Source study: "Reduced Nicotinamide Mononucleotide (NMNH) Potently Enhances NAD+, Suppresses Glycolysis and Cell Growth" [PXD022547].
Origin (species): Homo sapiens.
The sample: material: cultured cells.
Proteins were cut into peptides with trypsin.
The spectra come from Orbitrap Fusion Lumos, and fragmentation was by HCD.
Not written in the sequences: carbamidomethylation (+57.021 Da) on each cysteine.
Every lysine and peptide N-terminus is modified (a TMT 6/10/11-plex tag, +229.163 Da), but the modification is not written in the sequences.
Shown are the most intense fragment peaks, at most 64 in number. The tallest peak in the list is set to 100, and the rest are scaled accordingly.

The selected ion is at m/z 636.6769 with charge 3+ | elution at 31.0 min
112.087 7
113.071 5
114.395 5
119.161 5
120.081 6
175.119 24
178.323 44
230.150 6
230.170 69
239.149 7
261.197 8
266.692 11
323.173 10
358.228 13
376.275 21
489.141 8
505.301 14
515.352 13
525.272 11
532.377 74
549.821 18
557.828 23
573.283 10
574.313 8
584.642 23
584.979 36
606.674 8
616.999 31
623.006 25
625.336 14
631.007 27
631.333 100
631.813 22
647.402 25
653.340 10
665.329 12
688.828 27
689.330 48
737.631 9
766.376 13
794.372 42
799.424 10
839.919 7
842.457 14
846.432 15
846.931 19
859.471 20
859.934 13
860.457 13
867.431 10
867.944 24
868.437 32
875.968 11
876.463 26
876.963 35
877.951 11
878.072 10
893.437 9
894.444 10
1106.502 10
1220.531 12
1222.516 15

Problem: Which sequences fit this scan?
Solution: GAFCEVRPDDKR
Assignment confidence: almost certain

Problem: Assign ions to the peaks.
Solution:
m/z 112.09: imm. R-17
m/z 120.08: imm. F
m/z 175.12: y1
m/z 230.17: cleaved tag
m/z 266.69: y2^2+
m/z 358.23: b2
m/z 505.30: b3
m/z 515.35: y2-17
m/z 525.27: b7^2+
m/z 532.38: y2
m/z 557.83: y7^2+
m/z 631.01: precursor-17^3+
m/z 647.40: y3
m/z 665.33: b4
m/z 688.83: b10^2+
m/z 766.38: a5
m/z 794.37: b5
m/z 842.46: y5-17
m/z 893.44: b6
m/z 894.44: b6 isotope

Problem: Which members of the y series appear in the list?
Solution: y1, y2, y3 and y7.